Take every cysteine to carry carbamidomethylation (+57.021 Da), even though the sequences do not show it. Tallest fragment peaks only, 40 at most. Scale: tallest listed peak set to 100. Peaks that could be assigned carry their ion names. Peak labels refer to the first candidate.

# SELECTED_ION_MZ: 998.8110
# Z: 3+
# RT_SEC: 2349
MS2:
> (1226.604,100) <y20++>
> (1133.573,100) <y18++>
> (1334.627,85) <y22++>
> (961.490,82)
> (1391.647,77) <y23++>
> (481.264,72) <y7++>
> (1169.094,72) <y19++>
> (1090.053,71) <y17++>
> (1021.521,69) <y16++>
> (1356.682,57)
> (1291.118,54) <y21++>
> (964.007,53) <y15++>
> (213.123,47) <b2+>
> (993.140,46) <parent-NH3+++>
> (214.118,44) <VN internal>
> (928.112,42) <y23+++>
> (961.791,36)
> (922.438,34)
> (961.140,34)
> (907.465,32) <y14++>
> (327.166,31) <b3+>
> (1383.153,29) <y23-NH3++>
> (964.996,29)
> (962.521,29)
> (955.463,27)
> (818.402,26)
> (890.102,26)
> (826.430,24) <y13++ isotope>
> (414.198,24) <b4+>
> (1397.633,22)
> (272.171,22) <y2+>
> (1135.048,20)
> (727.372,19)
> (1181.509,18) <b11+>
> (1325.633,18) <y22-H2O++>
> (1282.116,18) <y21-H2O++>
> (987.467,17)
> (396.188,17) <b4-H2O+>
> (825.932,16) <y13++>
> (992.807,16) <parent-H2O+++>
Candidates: {"(ac)-AVNSEDASHDLYAVQLYDQEYLRPR": "99%"}
Share of listed intensity explained: 72%
Bonds covered: 13 of 24
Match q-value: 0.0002
Protein: Uncharacterized protein (pdam_00015710, A0A3M6TVH5)
Protein positions: 2-26
Order taken from the database: A1-V2, A13-D18, Q19-R23, P24-R25

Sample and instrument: Organism: Pocillopora acuta. Experimental condition: material: whole larvae (pool of 10); time: stage 4 settler. Enzymatic digestion was performed using trypsin. Spectra from Q Exactive HF, fragmentation method HCD.